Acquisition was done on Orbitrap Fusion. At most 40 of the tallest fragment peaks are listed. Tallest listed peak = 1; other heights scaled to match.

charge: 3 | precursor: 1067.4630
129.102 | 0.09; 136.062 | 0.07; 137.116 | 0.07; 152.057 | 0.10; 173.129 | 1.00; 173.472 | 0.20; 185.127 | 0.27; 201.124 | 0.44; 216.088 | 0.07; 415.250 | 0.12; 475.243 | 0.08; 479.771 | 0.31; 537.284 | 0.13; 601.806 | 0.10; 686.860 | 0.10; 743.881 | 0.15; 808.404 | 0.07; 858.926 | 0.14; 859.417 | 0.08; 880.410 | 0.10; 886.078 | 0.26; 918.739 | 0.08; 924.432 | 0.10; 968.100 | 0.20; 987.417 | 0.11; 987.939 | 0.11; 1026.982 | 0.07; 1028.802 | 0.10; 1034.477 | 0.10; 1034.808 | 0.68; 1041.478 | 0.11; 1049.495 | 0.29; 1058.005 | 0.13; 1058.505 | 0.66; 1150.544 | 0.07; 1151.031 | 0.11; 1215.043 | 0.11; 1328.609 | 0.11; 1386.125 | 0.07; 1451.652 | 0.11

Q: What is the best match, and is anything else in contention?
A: TVMDGGLES(+79.97)DGPNMTENGLEDESR(+10.01)PQR(+10.01)R(+10.01)
Estimated confidence: high, 98%
Alternatives: none

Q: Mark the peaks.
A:
173.129  a2+
185.127  y1+
201.124  b2+
415.250  y6++
479.771  y7++
537.284  y8++
601.806  y9++
686.860  y11++
743.881  y12++
808.404  y13++
858.926  y14++
859.417  y14++ iso1
987.417  b10-H3PO4+
1034.808  precursor-H3PO4+++
1049.495  y18-H2O++
1058.505  y18++
1215.043  y21-H3PO4++
1328.609  y24-H3PO4++
1386.125  y25-H3PO4++
1451.652  y26-H3PO4++